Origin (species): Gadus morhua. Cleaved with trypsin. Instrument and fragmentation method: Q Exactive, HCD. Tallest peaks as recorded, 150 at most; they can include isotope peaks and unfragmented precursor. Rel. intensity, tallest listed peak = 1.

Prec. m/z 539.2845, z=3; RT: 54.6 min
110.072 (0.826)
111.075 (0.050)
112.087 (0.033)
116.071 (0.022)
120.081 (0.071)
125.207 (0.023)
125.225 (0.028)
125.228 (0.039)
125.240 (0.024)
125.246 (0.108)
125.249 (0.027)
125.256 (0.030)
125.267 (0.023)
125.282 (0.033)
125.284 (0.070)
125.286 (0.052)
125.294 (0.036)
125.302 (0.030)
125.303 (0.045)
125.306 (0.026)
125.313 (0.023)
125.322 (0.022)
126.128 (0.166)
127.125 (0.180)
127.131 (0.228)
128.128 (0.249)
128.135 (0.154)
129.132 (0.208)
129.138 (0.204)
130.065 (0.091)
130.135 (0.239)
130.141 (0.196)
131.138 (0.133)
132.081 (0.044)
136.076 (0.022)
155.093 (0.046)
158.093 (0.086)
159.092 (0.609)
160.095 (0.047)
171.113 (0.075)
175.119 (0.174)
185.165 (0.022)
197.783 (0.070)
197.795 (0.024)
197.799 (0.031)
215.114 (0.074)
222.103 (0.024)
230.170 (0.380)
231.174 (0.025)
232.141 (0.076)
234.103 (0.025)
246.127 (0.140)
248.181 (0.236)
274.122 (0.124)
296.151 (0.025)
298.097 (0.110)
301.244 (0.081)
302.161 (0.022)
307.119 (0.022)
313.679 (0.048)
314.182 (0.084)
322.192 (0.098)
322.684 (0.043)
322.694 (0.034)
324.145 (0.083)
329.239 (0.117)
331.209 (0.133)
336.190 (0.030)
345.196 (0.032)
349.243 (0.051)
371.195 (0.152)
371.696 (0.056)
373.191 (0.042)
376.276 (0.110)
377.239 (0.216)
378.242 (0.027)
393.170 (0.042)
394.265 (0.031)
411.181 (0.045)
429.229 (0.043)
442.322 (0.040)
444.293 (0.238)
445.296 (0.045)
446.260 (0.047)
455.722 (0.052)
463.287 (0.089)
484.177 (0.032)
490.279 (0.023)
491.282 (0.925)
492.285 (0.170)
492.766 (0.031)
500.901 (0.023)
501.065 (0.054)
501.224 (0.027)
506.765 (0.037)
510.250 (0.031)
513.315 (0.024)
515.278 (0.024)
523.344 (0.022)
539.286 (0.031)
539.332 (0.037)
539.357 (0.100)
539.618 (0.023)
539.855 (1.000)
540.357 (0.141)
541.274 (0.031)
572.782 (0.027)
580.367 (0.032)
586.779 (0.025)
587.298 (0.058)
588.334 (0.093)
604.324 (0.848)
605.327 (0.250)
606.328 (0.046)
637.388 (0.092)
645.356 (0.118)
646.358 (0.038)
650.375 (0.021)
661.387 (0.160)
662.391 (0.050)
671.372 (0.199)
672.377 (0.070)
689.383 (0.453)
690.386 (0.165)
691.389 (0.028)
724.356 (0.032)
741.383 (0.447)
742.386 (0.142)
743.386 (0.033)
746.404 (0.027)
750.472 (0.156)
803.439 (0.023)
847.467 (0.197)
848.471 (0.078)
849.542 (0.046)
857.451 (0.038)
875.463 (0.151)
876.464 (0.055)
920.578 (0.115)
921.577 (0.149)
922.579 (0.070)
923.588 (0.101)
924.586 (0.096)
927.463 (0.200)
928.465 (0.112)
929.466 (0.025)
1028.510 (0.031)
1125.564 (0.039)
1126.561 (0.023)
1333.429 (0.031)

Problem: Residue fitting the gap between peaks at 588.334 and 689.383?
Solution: The gap equals 101.049 and corresponds to threonine (T), which has a residue mass of 101.048.

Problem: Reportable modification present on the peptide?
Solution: Yes, the peptide is modified: a TMT 6/10/11-plex tag on the N-terminus and carbamidomethylation on C7.

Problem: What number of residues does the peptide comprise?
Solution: 11 residues long.

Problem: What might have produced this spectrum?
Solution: [TMT6plex]-FNPTWHC[Carbamidomethyl]IVGR (0.99)

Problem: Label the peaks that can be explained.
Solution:
imm(H) 110.072
imm(H) 13C 111.075
imm(R-17) 112.087
imm(F) 120.081
reporter 126.128
reporter 127.125
reporter 127.131
reporter 128.128
reporter 128.135
reporter 129.132
reporter 129.138
reporter 130.135
reporter 130.141
reporter 131.138
y1-17 158.093
imm(W) 159.092
imm(W) 13C 160.095
y1 175.119
y2-17 215.114
cleaved tag 230.170
cleaved tag 13C 231.174
y2 232.141
int C[Carbamidomethyl]I-28 246.127
int C[Carbamidomethyl]I 274.122
int WH-28 296.151
int HC[Carbamidomethyl] 298.097
y3-17 314.182
int WH 324.145
y3 331.209
a1 349.243
y6(2+) 371.195
y6(2+) 13C 371.696
int C[Carbamidomethyl]IV 373.191
b1 377.239
b1 13C 378.242
int HC[Carbamidomethyl]I 411.181
y4 444.293
y4 13C 445.296
y7-17(2+) 455.722
a2 463.287
int WHC[Carbamidomethyl] 484.177
b2 491.282
b2 13C 492.285
b6(2+) 506.765
int HC[Carbamidomethyl]IV 510.250
precursor(3+) 539.286
precursor(3+) 13C 539.618
b7(2+) 586.779
y5-17 587.298
b3 588.334
y5 604.324
y5 13C 605.327
y5 13C2 606.328
a4 661.387
a4 13C 662.391
b4-18 671.372
b4-18 13C 672.377
b4 689.383
b4 13C 690.386
b4 13C2 691.389
y6-17 724.356
y6 741.383
y6 13C 742.386
y6 13C2 743.386
a5 847.467
a5 13C 848.471
b5-18 857.451
b5 875.463
b5 13C 876.464
y7 927.463
y7 13C 928.465
y7 13C2 929.466
y8 1028.510
y9 1125.564
y9 13C 1126.561

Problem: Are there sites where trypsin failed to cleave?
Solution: Zero missed sites.

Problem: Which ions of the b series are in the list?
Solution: b1, b2, b3, b4, b5, b6 and b7.

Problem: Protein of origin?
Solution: Dynein light chain (A0A8C5B960), residues 63 to 73 (shared; other genes: 1).